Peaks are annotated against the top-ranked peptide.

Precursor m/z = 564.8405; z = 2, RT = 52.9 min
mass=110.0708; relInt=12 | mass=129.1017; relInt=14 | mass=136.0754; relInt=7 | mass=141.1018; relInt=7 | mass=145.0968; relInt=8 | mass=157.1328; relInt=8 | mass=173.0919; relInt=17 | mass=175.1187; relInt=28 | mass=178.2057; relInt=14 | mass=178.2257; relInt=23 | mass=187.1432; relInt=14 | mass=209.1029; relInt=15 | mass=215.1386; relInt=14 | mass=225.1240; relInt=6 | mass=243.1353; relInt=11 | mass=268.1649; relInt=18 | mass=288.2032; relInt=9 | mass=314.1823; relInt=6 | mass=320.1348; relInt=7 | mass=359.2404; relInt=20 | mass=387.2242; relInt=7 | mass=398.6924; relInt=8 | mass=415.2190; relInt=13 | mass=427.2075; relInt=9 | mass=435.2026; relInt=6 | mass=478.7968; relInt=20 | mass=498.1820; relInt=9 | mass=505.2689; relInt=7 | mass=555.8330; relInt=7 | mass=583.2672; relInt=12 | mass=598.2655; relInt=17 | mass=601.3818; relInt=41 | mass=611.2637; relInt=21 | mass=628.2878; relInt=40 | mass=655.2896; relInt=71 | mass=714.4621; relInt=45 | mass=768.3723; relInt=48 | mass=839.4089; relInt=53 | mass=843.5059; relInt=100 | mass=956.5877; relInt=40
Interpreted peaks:
843.5059 y6
714.4621 y5
601.3818 y4
956.5877 y7
175.1187 y1
359.2404 y3
478.7968 y7²⁺
268.1649 b3-H2O
173.0919 b2
187.1432 int(TI-CO)
215.1386 int(TI)
415.2190 b4
243.1353 int(IE)
288.2032 y2
145.0968 a2
555.8330 p-H2O²⁺
387.2242 a4
314.1823 int(K(+114.04)A)
225.1240 int(IE-H2O)
Top candidate: ATIELK(+114.04)ALR (0.99)
Mods: a diglycine remnant of ubiquitin on K6 | Elemental formula: C49H89N15O15 | Calculated monoisotopic mass: 1127.6663 Da | Share of listed intensity explained: 51% | Bond coverage: 7 of 8 | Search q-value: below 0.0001 | From protein: SWI/SNF-related matrix-associated actin-dependent regulator of chromatin subfamily A member 4 (SMARCA4, P51532) | Residues: 400-408

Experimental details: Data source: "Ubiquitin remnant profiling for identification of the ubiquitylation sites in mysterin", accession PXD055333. The sample derives from Homo sapiens. Experimental condition: strain: HEK293T; material: cells; genotype: mysterin wild type overexpression; extract: K-ε-GG ubiquitin remnant peptide enrichment. The peptides result from digestion with trypsin. Acquired on Orbitrap Fusion Lumos with HCD.